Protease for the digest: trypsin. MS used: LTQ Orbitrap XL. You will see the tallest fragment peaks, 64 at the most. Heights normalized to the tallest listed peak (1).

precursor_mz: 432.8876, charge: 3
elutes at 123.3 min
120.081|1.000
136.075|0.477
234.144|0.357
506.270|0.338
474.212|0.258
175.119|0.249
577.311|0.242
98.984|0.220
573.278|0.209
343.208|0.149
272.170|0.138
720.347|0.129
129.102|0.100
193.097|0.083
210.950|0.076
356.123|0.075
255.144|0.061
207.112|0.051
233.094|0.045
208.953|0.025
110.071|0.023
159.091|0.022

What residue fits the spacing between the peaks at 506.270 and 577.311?
With a residue mass of 71.037, alanine (A) matches the gap of 71.041.

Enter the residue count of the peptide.
It contains 11 residues.

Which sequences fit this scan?
MRADVFAYAPR (very strong)

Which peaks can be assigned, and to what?
120.081 Imm-F
136.075 Imm-Y
175.119 y1
255.144 y2-NH3
272.170 y2
343.208 y3
474.212 b4
506.270 y4
573.278 b5
577.311 y5
720.347 b6

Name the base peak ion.
At m/z 120.081 the ion is Imm-F, which denotes the immonium ion of phenylalanine.

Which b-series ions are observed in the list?
b4, b5 and b6.